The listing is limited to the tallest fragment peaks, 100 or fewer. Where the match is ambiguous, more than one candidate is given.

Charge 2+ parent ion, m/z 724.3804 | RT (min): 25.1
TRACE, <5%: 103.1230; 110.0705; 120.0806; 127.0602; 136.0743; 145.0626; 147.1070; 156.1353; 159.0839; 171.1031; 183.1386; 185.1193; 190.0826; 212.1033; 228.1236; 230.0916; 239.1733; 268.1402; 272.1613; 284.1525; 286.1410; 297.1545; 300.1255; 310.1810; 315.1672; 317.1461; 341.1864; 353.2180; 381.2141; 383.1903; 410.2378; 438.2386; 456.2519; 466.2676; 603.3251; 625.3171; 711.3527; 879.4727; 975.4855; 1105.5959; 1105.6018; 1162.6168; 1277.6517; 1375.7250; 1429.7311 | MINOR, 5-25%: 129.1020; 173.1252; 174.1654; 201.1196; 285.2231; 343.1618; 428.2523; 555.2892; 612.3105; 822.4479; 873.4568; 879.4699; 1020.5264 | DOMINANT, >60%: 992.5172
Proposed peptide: LGDGLFRNTVNEI [0.99]
PTMs: none
Molecular formula: C63H102N18O21
Calculated mass: 1446.7467 Da
Error: -0.3 ppm
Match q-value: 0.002
Order not shown by the fragments: L1-G2, R7-N8, T9-I13
Peak annotations: 992.52 is y(8), 1105.60 is y(9) +L, 1162.62 is y(10) +G, 1277.65 is y(11) +D, 286.14 is b(3) +LGD, 343.16 is b(4) +G, 456.25 is b(5) +L, 603.33 is b(6) +F, 873.46 is b(8) +RN, 975.49 is y(8)-NH3, 438.24 is b(5)-H2O, 315.17 is a(4), 428.25 is a(5), 120.08 is immonium F

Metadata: The protein sample was treated with trypsin for digestion.